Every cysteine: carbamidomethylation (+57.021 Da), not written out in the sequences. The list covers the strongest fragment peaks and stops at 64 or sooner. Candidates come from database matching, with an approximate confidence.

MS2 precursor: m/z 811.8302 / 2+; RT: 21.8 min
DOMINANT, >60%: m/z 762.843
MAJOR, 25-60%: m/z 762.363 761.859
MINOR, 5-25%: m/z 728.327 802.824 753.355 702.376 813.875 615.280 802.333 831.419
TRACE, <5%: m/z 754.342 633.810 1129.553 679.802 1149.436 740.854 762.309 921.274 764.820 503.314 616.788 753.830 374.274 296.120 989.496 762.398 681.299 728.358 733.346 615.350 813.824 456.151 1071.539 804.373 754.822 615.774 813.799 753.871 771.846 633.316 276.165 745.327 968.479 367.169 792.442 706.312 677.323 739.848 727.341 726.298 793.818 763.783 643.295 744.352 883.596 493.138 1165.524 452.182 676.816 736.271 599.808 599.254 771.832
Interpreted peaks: [(276.165, "y2 +TR"), (615.350, "y5 +PLE"), (702.376, "y6 +S"), (831.419, "y7 +E"), (968.479, "y8 +H"), (615.280, "y10^2 +CT"), (679.802, "y11^2 +E"), (728.327, "y12^2 +P"), (921.274, "b7"), (296.120, "b3-H3PO4"), (456.151, "b4-H3PO4"), (762.843, "precursor-H3PO4^2"), (802.824, "precursor-H2O^2")]
Best hit: S(+79.97)PECTHESPLETR
Confidence: 0.99
Runners-up: none
Modifications: phosphorylation on S1
Mass error: +0.9 ppm
Matched intensity: 46%
Bonds covered: 8 of 12
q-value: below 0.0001
Taxon: Homo sapiens
Precursor neutral mass: 1621.646 Da

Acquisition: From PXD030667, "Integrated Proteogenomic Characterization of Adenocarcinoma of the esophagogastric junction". The analysed material came from Homo sapiens. Digestion enzyme: trypsin. The spectra were recorded on autoflex.